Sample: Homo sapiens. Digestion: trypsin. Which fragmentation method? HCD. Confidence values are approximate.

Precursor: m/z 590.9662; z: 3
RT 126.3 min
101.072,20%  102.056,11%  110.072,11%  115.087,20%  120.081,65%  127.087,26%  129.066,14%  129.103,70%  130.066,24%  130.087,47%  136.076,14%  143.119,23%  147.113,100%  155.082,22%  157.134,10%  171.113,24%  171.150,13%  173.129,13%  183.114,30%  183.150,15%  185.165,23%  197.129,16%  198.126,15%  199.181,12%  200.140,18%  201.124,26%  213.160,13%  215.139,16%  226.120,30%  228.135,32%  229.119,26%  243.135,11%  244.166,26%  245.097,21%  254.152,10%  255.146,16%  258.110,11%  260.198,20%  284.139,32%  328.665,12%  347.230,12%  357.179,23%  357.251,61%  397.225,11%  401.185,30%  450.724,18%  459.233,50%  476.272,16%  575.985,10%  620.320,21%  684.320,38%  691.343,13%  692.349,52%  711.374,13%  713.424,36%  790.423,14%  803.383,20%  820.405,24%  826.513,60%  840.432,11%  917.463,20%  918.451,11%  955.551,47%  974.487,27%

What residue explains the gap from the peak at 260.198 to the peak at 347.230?
The gap equals 87.032 and corresponds to serine (S), which has a residue mass of 87.032.

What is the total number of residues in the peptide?
16 residues long.

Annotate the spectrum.
101.072 = immonium Q; 102.056 = immonium E; 129.103 = a2; 130.087 = y1-17; 147.113 = y1; 254.152 = b3; 260.198 = y2; 347.230 = y3; 397.225 = internal PWL; 401.185 = b4; 450.724 = y8-17^2; 459.233 = y8^2; 476.272 = y4; 620.320 = b6-64; 684.320 = b6; 692.349 = y6; 790.423 = b8-64; 803.383 = y7-17; 820.405 = y7; 917.463 = y8; 974.487 = y9

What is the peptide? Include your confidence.
VGPM(ox)PWLGPQTDESIK - 0.99